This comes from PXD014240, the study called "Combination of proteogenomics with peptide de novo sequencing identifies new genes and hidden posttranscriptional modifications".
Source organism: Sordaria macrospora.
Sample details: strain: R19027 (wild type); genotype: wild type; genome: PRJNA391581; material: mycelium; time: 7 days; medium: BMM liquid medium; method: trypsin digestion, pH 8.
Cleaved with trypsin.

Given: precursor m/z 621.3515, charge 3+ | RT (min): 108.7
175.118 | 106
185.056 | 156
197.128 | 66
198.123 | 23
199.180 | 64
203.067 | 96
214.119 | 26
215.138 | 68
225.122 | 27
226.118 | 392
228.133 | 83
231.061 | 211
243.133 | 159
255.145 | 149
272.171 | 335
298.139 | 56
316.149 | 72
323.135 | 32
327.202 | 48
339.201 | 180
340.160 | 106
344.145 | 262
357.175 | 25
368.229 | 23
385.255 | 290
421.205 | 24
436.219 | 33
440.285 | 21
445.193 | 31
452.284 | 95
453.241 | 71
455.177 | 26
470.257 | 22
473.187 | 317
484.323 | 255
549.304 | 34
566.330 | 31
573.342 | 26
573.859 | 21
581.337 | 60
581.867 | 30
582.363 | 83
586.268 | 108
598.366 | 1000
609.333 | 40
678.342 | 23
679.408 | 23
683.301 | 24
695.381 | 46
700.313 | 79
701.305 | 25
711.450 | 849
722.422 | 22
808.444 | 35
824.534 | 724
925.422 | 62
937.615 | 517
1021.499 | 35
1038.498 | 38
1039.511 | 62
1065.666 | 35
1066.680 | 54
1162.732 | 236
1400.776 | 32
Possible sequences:
- DDIEINPQLLINVLPR (prob. 0.99)
Molecular formula: C83H140N22O26
Calculated mass: 1861.0309 Da
Precursor mass error: +0.9 ppm
Share of listed intensity explained: 88%
Bond coverage: 14 of 15
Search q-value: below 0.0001
Organism: Sordaria macrospora
Measured neutral mass: 1861.033 Da
Residues the ladder does not order: none
Fragment assignments:
y_5 598.37
y_6 711.45
y_7 824.53
y_8 937.62
PQ internal 226.12
y_2 272.17
b_4 473.19
y_3 385.26
b_3 344.15
y_4 484.32
y_10 1162.73
b_2 231.06
PQL internal 339.20
IE internal 243.13
y_2-NH3 255.15
b_5 586.27
NPQ internal 340.16
y_1 175.12
a_2 203.07
PQLL internal 452.28
IN internal 228.13
b_6 700.31
a_3 316.15
INPQ internal 453.24
IE-CO internal 215.14
b_8 925.42
y_5-NH3 581.34
INV internal 327.20
b_9 1038.50
y_9 1065.67
a_4 445.19
y_10^2 581.87
IE-H2O internal 225.12
NV internal 214.12
b_4-H2O 455.18
EIN internal 357.18
PQ-CO internal 198.12
y_3-NH3 368.23
PQLLIN internal 679.41
IEIN internal 470.26
LINV internal 440.29